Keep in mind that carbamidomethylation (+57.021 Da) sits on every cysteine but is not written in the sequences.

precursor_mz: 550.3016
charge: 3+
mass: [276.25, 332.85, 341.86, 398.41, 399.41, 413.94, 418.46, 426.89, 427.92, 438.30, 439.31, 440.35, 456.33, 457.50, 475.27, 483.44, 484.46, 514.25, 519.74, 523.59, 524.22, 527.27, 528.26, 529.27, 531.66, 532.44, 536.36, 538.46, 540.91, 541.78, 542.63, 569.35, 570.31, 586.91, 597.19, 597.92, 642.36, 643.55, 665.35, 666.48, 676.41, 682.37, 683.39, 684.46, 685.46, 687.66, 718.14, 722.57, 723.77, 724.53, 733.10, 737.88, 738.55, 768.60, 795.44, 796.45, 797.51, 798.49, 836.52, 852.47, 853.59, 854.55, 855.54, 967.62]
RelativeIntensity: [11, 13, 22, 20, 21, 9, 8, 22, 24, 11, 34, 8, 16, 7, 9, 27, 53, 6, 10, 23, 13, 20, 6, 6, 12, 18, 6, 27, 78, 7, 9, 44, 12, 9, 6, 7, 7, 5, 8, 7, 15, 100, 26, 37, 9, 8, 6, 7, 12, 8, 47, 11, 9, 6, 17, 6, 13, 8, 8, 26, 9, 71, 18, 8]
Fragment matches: 276.25: y2, 341.86: y5^2, 398.41: y6^2, 399.41: b8^2, 426.89: y7^2, 427.92: b9^2, 438.30: b5-18, 439.31: y3, 440.35: y3 M+1, 456.33: b5, 457.50: b5 M+1, 483.44: y8^2, 484.46: b10^2, 536.36: y4-18, 540.91: y9^2, 569.35: b6, 570.31: b6 M+1, 665.35: y5-17, 676.41: y12^2, 682.37: y5, 683.39: y5 M+1, 684.46: b7, 685.46: b7 M+1, 687.66: b13^2, 733.10: y13^2, 737.88: b14^2, 768.60: y14^2, 795.44: y6, 796.45: y6 M+1, 797.51: b8, 798.49: b8 M+1, 836.52: b9-18, 852.47: y7, 853.59: y7 M+1, 854.55: b9, 855.54: b9 M+1, 967.62: b10
Assignment: IALSAIDLGLQDYTR [firm, 99%]
Mods: none | Matched intensity: 76% | Cleavages seen: 12 of 14 | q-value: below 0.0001 | Residues whose order the peaks leave open: S4-A5, Q11-D12

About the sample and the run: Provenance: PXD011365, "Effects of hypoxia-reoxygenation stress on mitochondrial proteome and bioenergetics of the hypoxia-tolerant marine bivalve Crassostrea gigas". Derived from Magallana gigas. Sample details: material: gill mitochondria; extract: phosphoprotein-enriched mitochondrial proteins. Enzyme: trypsin. Fragment tolerance: 0.5 m/z.